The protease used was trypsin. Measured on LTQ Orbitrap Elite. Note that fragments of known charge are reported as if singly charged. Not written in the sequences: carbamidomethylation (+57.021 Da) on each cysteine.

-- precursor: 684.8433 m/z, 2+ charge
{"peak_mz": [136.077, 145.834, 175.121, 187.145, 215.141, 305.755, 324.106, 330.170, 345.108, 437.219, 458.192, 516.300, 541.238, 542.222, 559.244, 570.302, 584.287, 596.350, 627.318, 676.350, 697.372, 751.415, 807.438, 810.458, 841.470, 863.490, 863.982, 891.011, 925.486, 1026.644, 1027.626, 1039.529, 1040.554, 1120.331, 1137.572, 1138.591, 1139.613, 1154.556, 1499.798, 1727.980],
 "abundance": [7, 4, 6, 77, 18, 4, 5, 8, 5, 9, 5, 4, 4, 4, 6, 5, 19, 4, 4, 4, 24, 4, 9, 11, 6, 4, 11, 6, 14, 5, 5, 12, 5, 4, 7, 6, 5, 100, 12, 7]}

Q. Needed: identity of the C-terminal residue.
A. That is arginine (R).

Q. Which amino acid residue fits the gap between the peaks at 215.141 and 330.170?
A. It works out to 115.029, which fits aspartate (D) (residue mass 115.027).

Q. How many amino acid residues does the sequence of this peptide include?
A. Number of residues: 11.

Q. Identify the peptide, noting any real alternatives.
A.
  TIDNDILFFDR [almost certain, 99%]

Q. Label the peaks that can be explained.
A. y(9)+ 1154.56; a(2)+ 187.15; y(5)+ 697.37; y(4)+ 584.29; b(2)+ 215.14; y(7)+ 925.49; y(8)+ 1039.53; y(6)+ 810.46; y(3)+ 437.22; b(3)+ 330.17; y(1)+ 175.12; b(5)+ 559.24; int. IDND 458.19; int. DND 345.11

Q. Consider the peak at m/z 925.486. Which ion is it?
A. The ion y(7)+ gives the peak at m/z 925.486; it corresponds to the last 7 residues (DILFFDR), charge 1+.

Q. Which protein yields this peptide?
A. Putative phosphofructokinase (pfk2, A0A1B4Z403), residues 229 to 239.

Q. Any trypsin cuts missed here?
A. Missed sites: 0.

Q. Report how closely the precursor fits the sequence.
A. The calculated value is m/z 684.8433, and the resulting error is -0.1 ppm.